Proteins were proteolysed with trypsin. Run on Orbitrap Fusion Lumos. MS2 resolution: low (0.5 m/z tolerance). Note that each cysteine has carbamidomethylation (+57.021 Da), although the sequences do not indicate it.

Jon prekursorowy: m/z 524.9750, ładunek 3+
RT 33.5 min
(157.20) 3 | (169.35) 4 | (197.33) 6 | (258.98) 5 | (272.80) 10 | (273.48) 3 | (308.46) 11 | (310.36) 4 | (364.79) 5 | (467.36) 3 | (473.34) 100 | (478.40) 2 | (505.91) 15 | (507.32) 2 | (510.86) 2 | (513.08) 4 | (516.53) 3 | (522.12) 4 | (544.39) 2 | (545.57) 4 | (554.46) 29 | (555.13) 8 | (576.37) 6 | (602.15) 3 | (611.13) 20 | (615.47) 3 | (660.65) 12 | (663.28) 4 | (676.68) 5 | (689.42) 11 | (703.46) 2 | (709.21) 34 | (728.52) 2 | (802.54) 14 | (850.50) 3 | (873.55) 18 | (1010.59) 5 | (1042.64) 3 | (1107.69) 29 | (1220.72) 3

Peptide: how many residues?
It contains 15 residues.

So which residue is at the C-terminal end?
Lysine (K).

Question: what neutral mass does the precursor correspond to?
1571.903 Da. Working: subtract the proton mass 1.00728 from the m/z, then multiply by 3.

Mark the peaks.
157.20 (b2); 473.34 (y13^3); 505.91 (y9^2); 554.46 (y10^2); 576.37 (y5); 611.13 (y11^2); 660.65 (y12^2); 689.42 (y6); 709.21 (y13^2); 802.54 (y7); 873.55 (y8); 1010.59 (y9); 1107.69 (y10); 1220.72 (y11)

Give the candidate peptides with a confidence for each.
GVPVLPHALINSVEK
Reliability: 0.99
Other contenders: none

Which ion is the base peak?
m/z 473.34 is assigned as y13^3, that is, the last 13 residues (PVLPHALINSVEK), charge 3+.

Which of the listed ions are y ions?
y5, y6, y7, y8, y9, y10, y11, y12 and y13.

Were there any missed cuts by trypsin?
Zero missed sites.